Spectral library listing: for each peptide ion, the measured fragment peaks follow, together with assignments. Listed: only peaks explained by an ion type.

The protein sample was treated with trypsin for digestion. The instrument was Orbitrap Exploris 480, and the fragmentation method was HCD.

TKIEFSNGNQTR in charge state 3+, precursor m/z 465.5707
```text
120.080 / 1.00 (imm(F))
129.114 / 0.06 (imm(R))
158.092 / 0.09 (y1-NH3+)
175.118 / 0.31 (y1+)
193.611 / 0.06 (y3-H2O++)
212.139 / 0.05 (b2-H2O+)
230.149 / 0.22 (b2+)
276.166 / 0.30 (y2+)
343.233 / 0.12 (b3+)
387.199 / 0.20 (y3-NH3+)
404.223 / 0.40 (y3+)
472.278 / 0.17 (b4+)
501.242 / 0.06 (y4-NH3+)
518.268 / 0.27 (y4+)
558.260 / 0.11 (y5-NH3+)
575.287 / 0.43 (y5+)
619.342 / 0.06 (b5+)
672.299 / 0.14 (y6-NH3+)
689.331 / 0.21 (y6+)
758.356 / 0.06 (y7-H2O+)
776.367 / 0.09 (y7+)
```
Posterior probability: 98%

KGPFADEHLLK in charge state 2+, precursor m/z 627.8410
```text
110.071 / 0.38 (imm(H))
120.080 / 0.11 (imm(F))
127.086 / 0.07 (GP-CO internal)
129.101 / 0.94 (y1-H2O+)
130.085 / 0.13 (y1-NH3+)
147.112 / 0.35 (y1+)
155.080 / 0.09 (GP internal)
169.097 / 0.05 (b2-NH3+)
186.123 / 0.07 (b2+)
217.132 / 0.13 (PF-CO internal)
242.185 / 0.06 (y2-H2O+)
245.127 / 0.09 (PF internal)
260.196 / 0.45 (y2+)
267.107 / 0.09 (EH internal)
302.148 / 0.07 (GPF internal)
316.165 / 0.05 (PFA internal)
373.278 / 0.13 (y3+)
380.190 / 0.07 (EHL internal)
433.195 / 0.05 (b8-NH3++)
441.706 / 1.00 (b8++)
484.253 / 0.17 (b5-NH3+)
489.734 / 0.05 (b9-NH3++)
495.217 / 0.05 (DEHL internal)
498.251 / 0.38 (b9++)
510.337 / 0.11 (y4+)
535.283 / 0.23 (y9++)
554.790 / 0.09 (b10++)
616.304 / 0.12 (b6+)
618.844 / 0.13 (prec-H2O++)
621.371 / 0.05 (y5-H2O+)
639.375 / 0.15 (y5+)
697.289 / 0.08 (PFADEH internal)
745.348 / 0.27 (b7+)
825.443 / 0.31 (y7+)
882.404 / 0.46 (b8+)
967.496 / 0.10 (a9+)
972.507 / 0.25 (y8+)
995.483 / 0.28 (b9+)
1069.555 / 0.13 (y9+)
1108.580 / 0.15 (b10+)
1109.566 / 0.07 (y10-NH3+)
1126.581 / 0.44 (y10+)
```
Posterior probability: 99%

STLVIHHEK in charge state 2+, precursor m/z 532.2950
```text
110.071 / 0.28 (imm(H))
129.102 / 0.33 (y1-H2O+)
130.086 / 0.13 (y1-NH3+)
147.112 / 0.17 (y1+)
161.091 / 0.46 (a2+)
171.075 / 0.19 (b2-H2O+)
185.164 / 0.33 (LV-CO internal)
187.143 / 0.21 (TL-CO internal)
189.086 / 0.52 (b2+)
213.158 / 0.13 (LV internal)
215.138 / 0.12 (TL internal)
251.150 / 0.09 (IH internal)
258.143 / 0.14 (y2-H2O+)
267.107 / 0.29 (HE internal)
275.124 / 0.30 (HH internal)
276.154 / 0.09 (y2+)
284.159 / 1.00 (b3-H2O+)
302.169 / 0.32 (b3+)
332.178 / 0.09 (y5++)
350.218 / 0.14 (VIH internal)
373.242 / 0.07 (a4+)
381.715 / 0.12 (y6++)
386.154 / 0.10 (HHE-H2O internal)
388.207 / 0.19 (IHH internal)
395.202 / 0.09 (y3-H2O+)
401.237 / 0.18 (b4+)
404.166 / 0.09 (HHE internal)
413.212 / 1.00 (y3+)
438.256 / 0.25 (y7++)
463.301 / 0.08 (LVIH internal)
487.272 / 0.10 (VIHH internal)
488.780 / 0.07 (y8++)
517.249 / 0.12 (IHHE internal)
550.270 / 0.70 (y4+)
645.345 / 0.07 (y5-H2O+)
651.375 / 0.05 (b6+)
663.353 / 0.89 (y5+)
744.410 / 0.05 (y6-H2O+)
762.422 / 0.86 (y6+)
788.433 / 0.04 (b7+)
875.505 / 0.52 (y7+)
```
Posterior probability: 99%